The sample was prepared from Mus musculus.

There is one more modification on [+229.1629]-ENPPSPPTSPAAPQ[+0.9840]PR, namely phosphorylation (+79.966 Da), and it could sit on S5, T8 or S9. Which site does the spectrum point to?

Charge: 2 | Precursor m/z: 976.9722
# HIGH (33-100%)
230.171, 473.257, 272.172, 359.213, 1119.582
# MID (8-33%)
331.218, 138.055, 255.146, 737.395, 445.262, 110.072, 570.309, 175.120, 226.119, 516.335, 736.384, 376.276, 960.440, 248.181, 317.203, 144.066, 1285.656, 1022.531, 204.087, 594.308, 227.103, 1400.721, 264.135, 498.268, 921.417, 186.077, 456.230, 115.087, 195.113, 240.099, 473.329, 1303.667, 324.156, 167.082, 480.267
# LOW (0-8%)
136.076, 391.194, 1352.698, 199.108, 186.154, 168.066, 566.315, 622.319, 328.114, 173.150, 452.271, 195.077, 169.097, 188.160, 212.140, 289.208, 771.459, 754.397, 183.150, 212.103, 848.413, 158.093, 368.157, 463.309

The position is S5, as in [+229.1629]-ENPPS[+79.9663]PPTSPAAPQ[+0.9840]PR. Ion(s) y10 at 1022.531 and y11 at 1119.582: match for S5, no match for T8. y10 at 1022.531 and y11 at 1119.582 can be explained by S5 but not by S9.

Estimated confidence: confident, 98%
Identified fragments:
ion	m/z
intact tag	230.171
b2	473.257
y2	272.172
b1	359.213
y11	1119.582
a1	331.218
y2-NH3	255.146
y7	737.395
a2	445.262
b3	570.309
y1	175.120
b5-H3PO4	736.384
y13-H3PO4	1285.656
y10	1022.531
int PQ[+0.9840]	227.103
y4	498.268
b2-NH3	456.230
int PP	195.113
int PQ[+0.9840]P	324.156
int PT	199.108
int PA	169.097
int NP	212.103
y1-NH3	158.093